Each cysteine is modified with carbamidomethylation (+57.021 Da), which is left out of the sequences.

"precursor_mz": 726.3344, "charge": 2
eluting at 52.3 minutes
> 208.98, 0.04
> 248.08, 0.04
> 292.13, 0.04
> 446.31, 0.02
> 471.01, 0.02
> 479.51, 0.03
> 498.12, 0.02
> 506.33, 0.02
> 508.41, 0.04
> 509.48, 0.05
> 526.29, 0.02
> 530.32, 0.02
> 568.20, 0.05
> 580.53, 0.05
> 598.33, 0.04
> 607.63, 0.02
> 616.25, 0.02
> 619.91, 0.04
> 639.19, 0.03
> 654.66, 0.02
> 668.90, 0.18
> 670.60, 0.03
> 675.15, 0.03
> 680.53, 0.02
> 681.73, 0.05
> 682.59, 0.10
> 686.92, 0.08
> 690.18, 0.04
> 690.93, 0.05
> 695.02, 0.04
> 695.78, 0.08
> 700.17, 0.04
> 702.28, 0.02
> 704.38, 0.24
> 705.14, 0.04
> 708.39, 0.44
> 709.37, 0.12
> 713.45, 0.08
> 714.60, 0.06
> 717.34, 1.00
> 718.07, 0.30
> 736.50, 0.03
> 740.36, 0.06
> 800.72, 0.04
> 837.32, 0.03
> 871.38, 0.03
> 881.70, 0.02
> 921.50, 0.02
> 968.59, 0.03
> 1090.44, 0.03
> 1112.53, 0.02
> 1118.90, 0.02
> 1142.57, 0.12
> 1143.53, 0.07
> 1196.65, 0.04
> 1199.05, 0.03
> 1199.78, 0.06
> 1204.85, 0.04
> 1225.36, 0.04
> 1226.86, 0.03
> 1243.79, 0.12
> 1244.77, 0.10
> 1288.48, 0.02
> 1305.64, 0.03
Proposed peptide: AHTMTDDVTFWK
P(correct): 0.85
Modified residues: none
Error: -0.6 ppm
Intensity explained: 35%
Backbone bonds with an ion: 7 of 11
Ions assigned:
208.98,b2
292.13,b3-H2O
506.33,y8 2+
639.19,b6-H2O
680.53,y5
690.93,y11 2+
717.34,precursor-H2O 2+
871.38,b8
1142.57,y9
1143.53,y9 iso1
1243.79,y10
1244.77,y10 iso1
1305.64,b11

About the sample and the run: Organism of origin: Mus musculus. Recorded for this sample: strain: TtT/GF; material: cultured cells; silac mix: vehicle (light) and SB431542 TGFβ receptor I inhibitor (heavy); fraction: fraction 8. The protease here was trypsin. Spectra were acquired on LTQ Orbitrap. MS2 resolution: low (0.5 m/z tolerance).